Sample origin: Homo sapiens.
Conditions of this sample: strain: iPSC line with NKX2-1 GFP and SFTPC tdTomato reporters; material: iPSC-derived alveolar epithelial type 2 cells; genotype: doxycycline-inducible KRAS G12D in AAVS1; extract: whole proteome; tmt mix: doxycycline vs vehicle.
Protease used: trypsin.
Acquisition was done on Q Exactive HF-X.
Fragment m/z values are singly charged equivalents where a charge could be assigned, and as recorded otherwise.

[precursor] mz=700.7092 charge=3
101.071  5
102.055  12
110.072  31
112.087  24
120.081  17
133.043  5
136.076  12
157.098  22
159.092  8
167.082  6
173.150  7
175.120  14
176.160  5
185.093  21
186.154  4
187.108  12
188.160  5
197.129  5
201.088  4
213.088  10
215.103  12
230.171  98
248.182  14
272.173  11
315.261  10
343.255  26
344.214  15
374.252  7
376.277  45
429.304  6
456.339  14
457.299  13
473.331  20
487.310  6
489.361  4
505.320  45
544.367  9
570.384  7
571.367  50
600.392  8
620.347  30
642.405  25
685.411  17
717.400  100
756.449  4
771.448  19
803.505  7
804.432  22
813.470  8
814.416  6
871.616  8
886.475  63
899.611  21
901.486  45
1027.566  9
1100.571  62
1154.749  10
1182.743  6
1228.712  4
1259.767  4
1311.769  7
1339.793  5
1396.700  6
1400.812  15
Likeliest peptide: (tmt)-LLDAEDVDVPSPDEK(tmt) 99%
Modified residues: a TMT 6/10/11-plex tag on the N-terminus and a TMT 6/10/11-plex tag on K15
Precursor error: +0.9 ppm
Source protein: Microtubule-actin cross-linking factor 1, isoforms 1/2/3/4/5 (MACF1, Q9UPN3)
Position in protein: 270-284
Taxon: Homo sapiens
Observed mass: 2099.106 Da
Ion assignments: 376.277 y1, 505.320 y2, 620.347 y3, 717.400 y4, 804.432 y5, 901.486 y6, 343.255 b1, 456.339 b2, 571.367 b3, 642.405 b4, 771.448 b5, 886.475 b6, 1100.571 b8, 487.310 y2-H2O, 315.261 a1, 157.098 internal-PS-CO, 167.082 internal-PS-H2O, 185.093 internal-PS, 187.108 internal-DV-CO, 197.129 internal-VP, 201.088 internal-AE, 213.088 internal-PD, 215.103 internal-DV, 102.055 Imm-E, 230.171 cleaved tag